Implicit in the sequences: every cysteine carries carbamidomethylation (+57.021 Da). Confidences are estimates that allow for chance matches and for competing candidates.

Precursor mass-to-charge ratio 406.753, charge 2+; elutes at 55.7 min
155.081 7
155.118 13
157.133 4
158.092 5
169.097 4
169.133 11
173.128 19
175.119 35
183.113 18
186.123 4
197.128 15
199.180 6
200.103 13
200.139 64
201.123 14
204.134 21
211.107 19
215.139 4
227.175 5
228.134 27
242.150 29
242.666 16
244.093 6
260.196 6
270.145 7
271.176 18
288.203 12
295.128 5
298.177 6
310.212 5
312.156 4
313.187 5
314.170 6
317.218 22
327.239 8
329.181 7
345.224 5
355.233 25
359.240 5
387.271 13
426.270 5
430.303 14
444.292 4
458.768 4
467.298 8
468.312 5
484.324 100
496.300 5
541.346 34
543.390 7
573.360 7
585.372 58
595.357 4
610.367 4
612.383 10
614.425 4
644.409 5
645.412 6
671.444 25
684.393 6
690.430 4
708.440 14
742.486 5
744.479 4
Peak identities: 484.324 (y4); 200.139 (a2); 585.372 (y5); 175.119 (y1); 228.134 (b2); 211.107 (b2-NH3); 271.176 (y2-NH3); 242.666 (y4++); 197.128 (internal PV); 387.271 (y3); 288.203 (y2); 169.133 (internal PV-CO); 467.298 (y4-NH3); 329.181 (b3); 298.177 (internal TPV); 310.212 (internal PVI); 158.092 (y1-NH3); 312.156 (b3-NH3); 215.139 (internal LT)
Peptide matches:
1. NLTPVIR (prob. 99%)
Modifications: none; Calculated monoisotopic mass: 811.4916 Da; Share of listed intensity explained: 50%; Backbone bonds with an ion: 5 of 6; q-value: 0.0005; Source protein: GumN family protein (SPO3145, Q5LNQ8); Residues: 92-98; Protein's organism: Ruegeria pomeroyi; Observed mass: 811.491 Da

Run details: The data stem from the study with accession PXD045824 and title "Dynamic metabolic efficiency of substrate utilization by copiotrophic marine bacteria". Species in the dataset: Alteromonas macleodii and Ruegeria pomeroyi DSS-3. The proteins underwent trypsin digestion. Acquisition was done on Orbitrap Fusion.